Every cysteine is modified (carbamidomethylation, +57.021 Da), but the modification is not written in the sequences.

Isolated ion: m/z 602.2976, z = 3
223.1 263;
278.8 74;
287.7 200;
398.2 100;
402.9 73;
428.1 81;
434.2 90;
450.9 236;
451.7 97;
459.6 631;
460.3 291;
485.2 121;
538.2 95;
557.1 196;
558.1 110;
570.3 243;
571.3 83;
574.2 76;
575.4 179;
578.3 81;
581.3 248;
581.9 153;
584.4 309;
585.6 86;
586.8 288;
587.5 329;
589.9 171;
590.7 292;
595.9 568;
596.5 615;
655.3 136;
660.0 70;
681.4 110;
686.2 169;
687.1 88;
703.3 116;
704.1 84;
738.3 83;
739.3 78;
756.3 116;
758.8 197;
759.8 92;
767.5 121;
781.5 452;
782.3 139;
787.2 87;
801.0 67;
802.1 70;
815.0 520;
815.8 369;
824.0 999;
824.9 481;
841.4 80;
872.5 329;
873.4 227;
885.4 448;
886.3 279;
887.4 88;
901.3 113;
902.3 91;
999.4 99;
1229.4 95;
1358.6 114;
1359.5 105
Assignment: RLQ[Deamidated]SIGTEN[Deamidated]TEENRR
Estimated probability: 85%
Not ruled out: RLQSIGTENTEEN[Deamidated]RR with an M+1 precursor (5%)
Molecular formula: C71H121N25O30
Calculated mass: 1803.8711 Da
Mass error: -0.1 ppm
Intensity explained: 16%
Backbone bonds with an ion: 6 of 14
Order not fixed by the main ion series: R1-G6, T7-E8, N9-T10
Matched peaks (first sequence):
223.1	y_3 2+
574.2	y_4
287.7	y_4 2+
703.3	y_5
460.3	y_7 2+
575.4	y_9 2+
738.3	b_13 2+
278.8	y_4-H2O 2+
581.3	b_5-H2O
596.5	p-H2O 3+

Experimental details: enzyme=trypsin. Peptide fragmentation: CID. Fragment masses are of low resolution, good to about 0.5 m/z.